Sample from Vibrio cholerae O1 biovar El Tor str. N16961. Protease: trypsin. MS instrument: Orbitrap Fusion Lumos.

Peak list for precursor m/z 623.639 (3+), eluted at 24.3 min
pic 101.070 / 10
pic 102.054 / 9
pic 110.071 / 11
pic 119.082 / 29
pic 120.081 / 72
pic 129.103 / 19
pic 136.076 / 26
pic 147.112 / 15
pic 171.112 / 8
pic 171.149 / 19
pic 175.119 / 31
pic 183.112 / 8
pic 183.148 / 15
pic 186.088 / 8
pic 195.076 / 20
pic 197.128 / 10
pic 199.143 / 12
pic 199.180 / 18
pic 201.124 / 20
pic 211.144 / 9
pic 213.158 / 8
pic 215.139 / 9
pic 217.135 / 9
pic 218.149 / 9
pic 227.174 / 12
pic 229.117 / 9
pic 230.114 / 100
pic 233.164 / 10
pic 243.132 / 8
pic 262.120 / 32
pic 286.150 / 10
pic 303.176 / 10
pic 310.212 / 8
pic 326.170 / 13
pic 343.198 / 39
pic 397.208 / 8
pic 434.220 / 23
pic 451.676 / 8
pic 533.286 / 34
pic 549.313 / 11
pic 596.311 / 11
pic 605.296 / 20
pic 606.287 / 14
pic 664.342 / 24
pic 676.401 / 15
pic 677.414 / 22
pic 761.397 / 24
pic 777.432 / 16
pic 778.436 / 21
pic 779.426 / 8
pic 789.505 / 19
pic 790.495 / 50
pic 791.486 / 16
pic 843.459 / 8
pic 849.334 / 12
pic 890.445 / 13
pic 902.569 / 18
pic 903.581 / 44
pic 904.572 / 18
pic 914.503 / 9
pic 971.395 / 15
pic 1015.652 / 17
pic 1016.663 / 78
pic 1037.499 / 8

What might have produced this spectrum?
- FNIPISC[+57.0215]FEDIVMQR, very high

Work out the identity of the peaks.
* 120.081 = immonium F
* 533.286 = y(4)
* 262.120 = b(2)
* 175.119 = y(1)
* 761.397 = y(6)
* 434.220 = y(3)
* 890.445 = y(7)
* 101.070 = immonium Q
* 286.150 = y(2)-NH3
* 303.176 = y(2)
* 102.054 = immonium E
* 1037.499 = y(8)

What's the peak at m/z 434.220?
The ion observed at m/z 434.220 is y(3). It represents the last 3 residues (MQR), charge 1+.

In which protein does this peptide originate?
HTH-type transcriptional regulator HexR (VC_1148, Q9KSV8), residues 153 to 167.

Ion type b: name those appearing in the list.
b2.

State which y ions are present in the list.
y1, y2, y3, y4, y6, y7 and y8.